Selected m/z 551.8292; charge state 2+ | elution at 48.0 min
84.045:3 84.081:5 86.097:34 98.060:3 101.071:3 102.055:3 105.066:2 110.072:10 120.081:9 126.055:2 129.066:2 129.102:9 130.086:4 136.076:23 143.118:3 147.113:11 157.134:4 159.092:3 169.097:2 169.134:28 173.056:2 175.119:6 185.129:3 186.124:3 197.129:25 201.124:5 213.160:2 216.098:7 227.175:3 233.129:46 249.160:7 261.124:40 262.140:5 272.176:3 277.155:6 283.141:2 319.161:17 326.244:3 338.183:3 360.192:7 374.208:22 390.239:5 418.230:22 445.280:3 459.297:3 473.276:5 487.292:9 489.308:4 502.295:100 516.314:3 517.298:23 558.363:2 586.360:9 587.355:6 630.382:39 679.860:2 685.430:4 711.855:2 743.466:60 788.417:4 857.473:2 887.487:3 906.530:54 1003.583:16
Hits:
1. VPYLLVVGDK	secure, 99%
Elemental formula: C53H87N11O14 | Explained intensity: 86% | Bonds covered: 9 of 9 | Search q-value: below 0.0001 | Protein: Threonine--tRNA ligase (thrS, Q0KBZ3) | Precursor neutral mass: 1101.644 Da
Ions assigned: 147.11 = y1, 262.14 = y2, 319.16 = y3, 418.23 = y4, 517.30 = y5, 630.38 = y6, 743.47 = y7, 906.53 = y8, 1003.58 = y9, 502.30 = y9 2+, 197.13 = b2, 360.19 = b3, 473.28 = b4, 586.36 = b5, 685.43 = b6, 129.10 = y1-H2O, 130.09 = y1-NH3, 169.13 = a2, 445.28 = a4, 558.36 = a5, 173.06 = internal GD, 213.16 = internal LV, 227.18 = internal LL, 233.13 = internal PY-CO, 249.16 = internal YL-CO, 261.12 = internal PY, 277.16 = internal YL, 326.24 = internal LLV, 374.21 = internal PYL, 390.24 = internal YLL, 487.29 = internal PYLL, 489.31 = internal YLLV, 84.08 = immonium K-NH3, 86.10 = immonium L/I, 136.08 = immonium Y

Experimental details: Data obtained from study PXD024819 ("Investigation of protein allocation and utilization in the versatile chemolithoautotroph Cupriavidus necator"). Taxonomy: Cupriavidus necator H16. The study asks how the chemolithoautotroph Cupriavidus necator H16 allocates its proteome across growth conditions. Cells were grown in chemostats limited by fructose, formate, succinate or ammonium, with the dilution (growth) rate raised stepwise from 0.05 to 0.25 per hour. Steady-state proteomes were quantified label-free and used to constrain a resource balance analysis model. Enzymatic digestion was performed using trypsin. The mass spectrometer used was Q Exactive HF, with HCD as the fragmentation method.